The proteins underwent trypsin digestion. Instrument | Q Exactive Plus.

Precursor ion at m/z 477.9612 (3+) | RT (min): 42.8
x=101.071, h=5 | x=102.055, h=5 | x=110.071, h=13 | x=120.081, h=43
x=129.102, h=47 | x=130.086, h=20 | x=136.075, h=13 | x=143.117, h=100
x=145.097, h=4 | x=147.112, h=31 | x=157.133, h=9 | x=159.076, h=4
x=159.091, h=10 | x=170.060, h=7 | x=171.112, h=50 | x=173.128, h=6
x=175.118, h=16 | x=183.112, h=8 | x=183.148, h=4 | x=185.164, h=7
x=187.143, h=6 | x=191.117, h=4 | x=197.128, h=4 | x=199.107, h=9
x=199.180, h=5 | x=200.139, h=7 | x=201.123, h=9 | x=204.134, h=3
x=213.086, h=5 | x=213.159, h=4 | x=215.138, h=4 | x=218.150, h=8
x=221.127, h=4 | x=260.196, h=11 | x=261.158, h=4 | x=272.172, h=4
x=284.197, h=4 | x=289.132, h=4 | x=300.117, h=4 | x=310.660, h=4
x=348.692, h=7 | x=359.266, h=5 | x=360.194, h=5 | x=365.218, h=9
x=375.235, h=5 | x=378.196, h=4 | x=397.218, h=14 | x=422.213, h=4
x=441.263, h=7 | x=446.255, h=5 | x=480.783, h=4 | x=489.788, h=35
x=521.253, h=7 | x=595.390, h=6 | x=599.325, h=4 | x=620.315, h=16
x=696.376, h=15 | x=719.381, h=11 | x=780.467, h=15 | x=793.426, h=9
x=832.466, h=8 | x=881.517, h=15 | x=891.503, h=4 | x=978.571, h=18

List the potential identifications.
AVLGLPTGQHVVLK
Probability correct: 99%
Other possibilities: none close

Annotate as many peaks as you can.
147.112: y1 | 260.196: y2 | 359.266: y3 | 595.390: y5 | 780.467: y7 | 881.517: y8 | 441.263: y8^2 | 978.571: y9 | 489.788: y9^2 | 171.112: b2 | 284.197: b3 | 129.102: y1-H2O | 130.086: y1-NH3 | 480.783: y9-H2O^2 | 143.117: a2 | 159.076: internal TG | 185.164: internal VL-CO | 199.107: internal PT | 213.159: internal VL | 422.213: internal GQHV | 620.315: internal PTGQHV | 101.071: imm Q | 110.071: imm H

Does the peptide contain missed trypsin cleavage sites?
The peptide contains none.